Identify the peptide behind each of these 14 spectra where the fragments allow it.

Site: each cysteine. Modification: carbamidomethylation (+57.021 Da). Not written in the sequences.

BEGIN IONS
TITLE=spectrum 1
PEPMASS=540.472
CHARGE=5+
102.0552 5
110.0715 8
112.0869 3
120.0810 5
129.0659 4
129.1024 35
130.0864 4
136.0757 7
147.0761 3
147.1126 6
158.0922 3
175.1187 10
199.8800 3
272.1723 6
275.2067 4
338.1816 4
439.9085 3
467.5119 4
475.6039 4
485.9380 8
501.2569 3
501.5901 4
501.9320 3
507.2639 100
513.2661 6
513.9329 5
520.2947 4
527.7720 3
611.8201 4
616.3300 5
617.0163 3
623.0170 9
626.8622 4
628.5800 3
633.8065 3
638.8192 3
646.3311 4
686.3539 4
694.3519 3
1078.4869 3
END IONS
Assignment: no peptide assigned

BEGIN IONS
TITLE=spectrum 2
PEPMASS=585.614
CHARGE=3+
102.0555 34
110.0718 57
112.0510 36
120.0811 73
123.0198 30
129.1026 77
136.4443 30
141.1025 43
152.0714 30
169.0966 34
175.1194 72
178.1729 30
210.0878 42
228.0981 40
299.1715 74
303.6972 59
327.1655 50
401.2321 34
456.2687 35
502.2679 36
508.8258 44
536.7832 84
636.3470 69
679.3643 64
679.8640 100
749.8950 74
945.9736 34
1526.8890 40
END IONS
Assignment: no peptide assigned

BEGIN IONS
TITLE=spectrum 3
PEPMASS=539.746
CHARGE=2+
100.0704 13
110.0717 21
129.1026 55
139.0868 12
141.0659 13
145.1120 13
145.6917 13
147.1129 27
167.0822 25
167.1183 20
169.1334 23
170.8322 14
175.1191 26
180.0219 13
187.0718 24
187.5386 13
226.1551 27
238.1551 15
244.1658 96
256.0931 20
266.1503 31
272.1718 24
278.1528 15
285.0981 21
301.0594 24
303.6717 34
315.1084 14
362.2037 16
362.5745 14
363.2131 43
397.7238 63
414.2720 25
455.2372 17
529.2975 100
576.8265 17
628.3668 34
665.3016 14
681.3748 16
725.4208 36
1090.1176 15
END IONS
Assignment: no reliable match

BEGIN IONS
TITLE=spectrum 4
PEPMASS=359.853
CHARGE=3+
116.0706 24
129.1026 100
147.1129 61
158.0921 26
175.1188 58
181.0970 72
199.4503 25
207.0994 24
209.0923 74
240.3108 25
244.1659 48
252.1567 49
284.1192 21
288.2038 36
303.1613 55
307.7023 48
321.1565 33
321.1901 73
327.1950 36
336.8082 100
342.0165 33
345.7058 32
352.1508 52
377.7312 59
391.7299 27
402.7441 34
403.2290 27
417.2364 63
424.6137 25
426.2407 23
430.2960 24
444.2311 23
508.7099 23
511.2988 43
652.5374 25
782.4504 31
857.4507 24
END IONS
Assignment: QPS(+79.97)ATRLPK - 0.85 or QPSAT(+79.97)RLPK - 0.10
The fragments leave the site open.
Formula: C43H77N14O16P
Monoisotopic mass: 1076.5380 Da
Explained intensity: 35%
Cleavages seen: 3 of 8
Annotated peaks (best match): 147.1129 (y1 +K) | 244.1659 (y2 +P) | 307.7023 (y5++ +TRL) | 129.1026 (y1-H2O) | 377.7312 (y7-H3PO4++) | 209.0923 (b2-NH3) | 352.1508 (b6-H2O++) | 417.2364 (b8-H3PO4++) | 327.1950 (precursor-H3PO4+++)

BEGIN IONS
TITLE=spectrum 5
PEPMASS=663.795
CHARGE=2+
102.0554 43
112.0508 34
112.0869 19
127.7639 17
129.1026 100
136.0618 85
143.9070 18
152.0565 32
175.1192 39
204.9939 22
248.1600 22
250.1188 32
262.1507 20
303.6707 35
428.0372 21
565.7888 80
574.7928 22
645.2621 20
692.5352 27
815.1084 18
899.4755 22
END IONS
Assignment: unknown

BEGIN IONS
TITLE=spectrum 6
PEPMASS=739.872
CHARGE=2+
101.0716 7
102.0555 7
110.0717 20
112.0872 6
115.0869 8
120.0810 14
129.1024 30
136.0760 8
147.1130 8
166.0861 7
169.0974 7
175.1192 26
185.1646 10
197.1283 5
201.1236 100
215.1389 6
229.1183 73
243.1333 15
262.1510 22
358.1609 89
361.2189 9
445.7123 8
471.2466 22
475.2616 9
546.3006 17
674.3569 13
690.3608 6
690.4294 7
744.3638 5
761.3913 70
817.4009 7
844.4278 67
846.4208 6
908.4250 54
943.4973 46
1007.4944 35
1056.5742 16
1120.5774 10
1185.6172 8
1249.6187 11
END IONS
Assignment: no reliable match

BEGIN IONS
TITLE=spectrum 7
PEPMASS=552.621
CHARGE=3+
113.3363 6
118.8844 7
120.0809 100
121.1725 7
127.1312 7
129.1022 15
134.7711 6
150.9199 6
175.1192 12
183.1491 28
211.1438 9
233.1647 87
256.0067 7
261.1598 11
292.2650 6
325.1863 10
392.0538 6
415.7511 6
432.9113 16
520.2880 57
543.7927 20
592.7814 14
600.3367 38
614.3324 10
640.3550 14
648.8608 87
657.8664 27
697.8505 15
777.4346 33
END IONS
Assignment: unknown

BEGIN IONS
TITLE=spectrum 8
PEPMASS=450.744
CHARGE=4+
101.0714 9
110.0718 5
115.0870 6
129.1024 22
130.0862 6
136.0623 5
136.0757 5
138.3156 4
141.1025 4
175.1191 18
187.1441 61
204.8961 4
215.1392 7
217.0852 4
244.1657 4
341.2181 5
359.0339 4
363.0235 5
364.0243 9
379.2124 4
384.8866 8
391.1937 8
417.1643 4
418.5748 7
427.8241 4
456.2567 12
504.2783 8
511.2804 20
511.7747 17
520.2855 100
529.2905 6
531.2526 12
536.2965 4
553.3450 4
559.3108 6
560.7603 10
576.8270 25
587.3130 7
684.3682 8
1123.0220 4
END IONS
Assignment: no reliable match

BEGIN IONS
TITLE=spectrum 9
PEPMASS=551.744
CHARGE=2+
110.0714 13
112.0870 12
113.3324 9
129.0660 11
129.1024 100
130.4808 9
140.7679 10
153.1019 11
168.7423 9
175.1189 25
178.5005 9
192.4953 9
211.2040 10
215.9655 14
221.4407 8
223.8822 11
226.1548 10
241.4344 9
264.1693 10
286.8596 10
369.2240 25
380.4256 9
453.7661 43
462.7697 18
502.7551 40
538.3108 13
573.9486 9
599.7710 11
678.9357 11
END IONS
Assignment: unknown

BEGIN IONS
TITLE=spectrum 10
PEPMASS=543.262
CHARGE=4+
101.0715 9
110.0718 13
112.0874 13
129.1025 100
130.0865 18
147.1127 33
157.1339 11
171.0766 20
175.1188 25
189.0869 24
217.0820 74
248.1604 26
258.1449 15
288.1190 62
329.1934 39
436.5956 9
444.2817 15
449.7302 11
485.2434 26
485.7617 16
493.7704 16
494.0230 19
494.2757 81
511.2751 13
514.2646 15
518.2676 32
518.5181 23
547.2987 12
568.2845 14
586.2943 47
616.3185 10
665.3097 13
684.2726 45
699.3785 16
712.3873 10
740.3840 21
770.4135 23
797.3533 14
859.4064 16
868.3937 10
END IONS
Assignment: no reliable match

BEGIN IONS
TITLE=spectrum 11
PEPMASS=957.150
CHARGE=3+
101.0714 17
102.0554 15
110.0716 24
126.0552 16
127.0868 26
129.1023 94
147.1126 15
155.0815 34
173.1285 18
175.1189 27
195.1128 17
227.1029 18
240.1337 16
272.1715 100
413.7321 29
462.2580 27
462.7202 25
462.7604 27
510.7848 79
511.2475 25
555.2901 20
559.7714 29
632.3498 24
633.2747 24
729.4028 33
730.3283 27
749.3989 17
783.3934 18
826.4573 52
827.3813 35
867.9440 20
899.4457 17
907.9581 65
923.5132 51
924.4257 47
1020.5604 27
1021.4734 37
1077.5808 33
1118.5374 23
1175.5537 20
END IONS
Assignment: no reliable match

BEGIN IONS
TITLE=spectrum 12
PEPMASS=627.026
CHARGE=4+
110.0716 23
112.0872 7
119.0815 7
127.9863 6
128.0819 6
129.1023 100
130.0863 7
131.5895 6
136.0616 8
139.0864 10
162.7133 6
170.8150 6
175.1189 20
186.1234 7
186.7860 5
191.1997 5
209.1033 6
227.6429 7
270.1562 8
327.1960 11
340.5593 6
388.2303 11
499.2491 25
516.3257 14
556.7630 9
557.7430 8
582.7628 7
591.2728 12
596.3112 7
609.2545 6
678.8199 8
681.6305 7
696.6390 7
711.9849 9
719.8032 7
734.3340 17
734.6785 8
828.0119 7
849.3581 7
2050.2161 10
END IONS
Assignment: not identified

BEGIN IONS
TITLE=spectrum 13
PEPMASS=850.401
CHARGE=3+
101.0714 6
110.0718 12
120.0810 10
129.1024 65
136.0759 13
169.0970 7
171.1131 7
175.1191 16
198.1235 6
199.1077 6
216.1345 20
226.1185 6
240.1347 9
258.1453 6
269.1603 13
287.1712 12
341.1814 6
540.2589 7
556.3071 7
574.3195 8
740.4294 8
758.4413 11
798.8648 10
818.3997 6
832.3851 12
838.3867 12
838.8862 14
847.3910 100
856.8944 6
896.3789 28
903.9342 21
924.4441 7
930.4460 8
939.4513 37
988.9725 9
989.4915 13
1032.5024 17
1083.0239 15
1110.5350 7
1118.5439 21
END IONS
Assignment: no confident match

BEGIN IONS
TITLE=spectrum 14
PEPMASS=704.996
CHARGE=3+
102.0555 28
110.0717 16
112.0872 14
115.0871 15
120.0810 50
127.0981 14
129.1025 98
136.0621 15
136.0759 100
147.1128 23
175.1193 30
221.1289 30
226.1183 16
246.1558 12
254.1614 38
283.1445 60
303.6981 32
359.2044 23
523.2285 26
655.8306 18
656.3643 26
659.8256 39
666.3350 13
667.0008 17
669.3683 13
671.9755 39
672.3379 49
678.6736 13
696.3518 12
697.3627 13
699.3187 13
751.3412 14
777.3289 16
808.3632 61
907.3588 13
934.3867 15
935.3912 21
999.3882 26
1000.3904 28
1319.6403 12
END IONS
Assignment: unidentified

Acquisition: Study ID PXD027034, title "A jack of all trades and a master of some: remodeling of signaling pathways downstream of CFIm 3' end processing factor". The specimen is from Homo sapiens. The data come from Q Exactive HF.